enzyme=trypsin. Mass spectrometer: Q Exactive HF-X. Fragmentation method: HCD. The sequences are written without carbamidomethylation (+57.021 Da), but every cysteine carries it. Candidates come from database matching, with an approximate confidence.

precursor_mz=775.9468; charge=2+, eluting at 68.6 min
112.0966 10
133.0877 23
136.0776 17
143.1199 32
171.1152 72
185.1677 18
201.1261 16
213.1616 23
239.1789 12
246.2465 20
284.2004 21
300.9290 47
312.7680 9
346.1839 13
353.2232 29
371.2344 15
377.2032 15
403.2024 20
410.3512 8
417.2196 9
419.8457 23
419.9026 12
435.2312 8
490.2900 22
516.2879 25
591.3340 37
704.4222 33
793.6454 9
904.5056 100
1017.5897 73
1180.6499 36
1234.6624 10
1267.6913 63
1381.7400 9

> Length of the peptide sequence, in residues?
The peptide has 14 residues.

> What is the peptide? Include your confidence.
AVLSYIEAITLAMR
Certainty: 0.99

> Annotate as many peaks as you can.
| m/z | ion |
|---|---|
| 904.5056 | y(8) |
| 1017.5897 | y(9) |
| 171.1152 | b(2) |
| 1267.6913 | y(11) |
| 591.3340 | y(5) |
| 1180.6499 | y(10) |
| 704.4222 | y(6) |
| 143.1199 | a(2) |
| 353.2232 | b(4)-H2O |
| 516.2879 | b(5)-H2O |
| 213.1616 | internal-VL |
| 490.2900 | y(4) |
| 284.2004 | b(3) |
| 185.1677 | internal-VL-CO |
| 136.0776 | imm. Y |
| 201.1261 | internal-LS |
| 377.2032 | y(3) |
| 371.2344 | b(4) |
| 417.2196 | internal-TLAM |

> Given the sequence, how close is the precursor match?
Theoretical m/z 775.9342; mass error +16.3 ppm.

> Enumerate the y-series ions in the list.
y3, y4, y5, y6, y8, y9, y10 and y11.

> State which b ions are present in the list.
b2, b3 and b4.